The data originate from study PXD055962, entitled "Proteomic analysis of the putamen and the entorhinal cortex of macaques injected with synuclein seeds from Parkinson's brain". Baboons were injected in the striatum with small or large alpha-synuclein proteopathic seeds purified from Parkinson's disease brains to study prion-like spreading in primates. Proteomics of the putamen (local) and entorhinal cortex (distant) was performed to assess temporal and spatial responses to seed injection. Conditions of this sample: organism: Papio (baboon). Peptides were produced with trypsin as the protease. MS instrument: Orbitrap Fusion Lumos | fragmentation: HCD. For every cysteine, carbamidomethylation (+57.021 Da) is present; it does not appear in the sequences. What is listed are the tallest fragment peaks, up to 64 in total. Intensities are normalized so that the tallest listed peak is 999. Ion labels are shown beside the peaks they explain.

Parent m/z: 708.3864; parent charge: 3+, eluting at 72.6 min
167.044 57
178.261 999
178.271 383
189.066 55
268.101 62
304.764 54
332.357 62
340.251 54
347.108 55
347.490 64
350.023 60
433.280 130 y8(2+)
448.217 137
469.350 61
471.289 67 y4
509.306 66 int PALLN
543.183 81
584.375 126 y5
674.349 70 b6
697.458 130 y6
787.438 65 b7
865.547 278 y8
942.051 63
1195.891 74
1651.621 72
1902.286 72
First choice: FPTLTNINENNPALLNPIK
Probability correct: 90%
Mods: none
Monoisotopic mass: 2122.1423 Da
Precursor mass error: -2.3 ppm
Intensity explained: 27%
Observed mass: 2122.137 Da